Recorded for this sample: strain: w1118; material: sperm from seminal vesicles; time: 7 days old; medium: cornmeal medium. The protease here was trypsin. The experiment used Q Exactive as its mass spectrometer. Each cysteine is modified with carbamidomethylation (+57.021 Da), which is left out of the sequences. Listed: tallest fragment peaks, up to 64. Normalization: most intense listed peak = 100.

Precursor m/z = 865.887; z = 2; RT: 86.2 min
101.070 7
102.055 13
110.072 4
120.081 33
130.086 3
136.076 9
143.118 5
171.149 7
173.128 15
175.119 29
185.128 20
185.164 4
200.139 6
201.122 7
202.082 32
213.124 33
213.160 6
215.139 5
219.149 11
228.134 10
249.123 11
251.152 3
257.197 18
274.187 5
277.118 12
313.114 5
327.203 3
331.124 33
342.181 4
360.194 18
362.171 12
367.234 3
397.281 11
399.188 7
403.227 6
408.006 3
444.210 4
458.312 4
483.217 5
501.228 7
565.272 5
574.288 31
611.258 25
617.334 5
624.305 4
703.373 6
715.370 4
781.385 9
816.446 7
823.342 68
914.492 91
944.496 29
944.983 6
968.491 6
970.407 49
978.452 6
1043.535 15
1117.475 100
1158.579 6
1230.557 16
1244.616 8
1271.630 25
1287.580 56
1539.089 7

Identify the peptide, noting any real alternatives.
- NSELGIFFPDCFER (0.90)

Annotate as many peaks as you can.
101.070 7 n/a
102.055 13 Imm-E
110.072 4 n/a
120.081 33 Imm-F
130.086 3 n/a
136.076 9 n/a
143.118 5 n/a
171.149 7 n/a
173.128 15 n/a
175.119 29 y1
185.128 20 n/a
185.164 4 n/a
200.139 6 n/a
201.122 7 n/a
202.082 32 b2
213.124 33 n/a
213.160 6 n/a
215.139 5 n/a
219.149 11 n/a
228.134 10 n/a
249.123 11 internal FE-CO
251.152 3 n/a
257.197 18 n/a
274.187 5 n/a
277.118 12 internal FE
313.114 5 b3-H2O
327.203 3 n/a
331.124 33 b3
342.181 4 n/a
360.194 18 n/a
362.171 12 n/a
367.234 3 n/a
397.281 11 n/a
399.188 7 n/a
403.227 6 n/a
408.006 3 n/a
444.210 4 b4
458.312 4 n/a
483.217 5 b5-H2O
501.228 7 b5
565.272 5 n/a
574.288 31 n/a
611.258 25 y4
617.334 5 n/a
624.305 4 n/a
703.373 6 n/a
715.370 4 n/a
781.385 9 n/a
816.446 7 n/a
823.342 68 y6
914.492 91 n/a
944.496 29 n/a
944.983 6 n/a
968.491 6 n/a
970.407 49 y7
978.452 6 n/a
1043.535 15 n/a
1117.475 100 y8
1158.579 6 n/a
1230.557 16 y9
1244.616 8 n/a
1271.630 25 n/a
1287.580 56 y10
1539.089 7 n/a

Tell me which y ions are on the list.
y1, y4, y6, y7, y8, y9 and y10.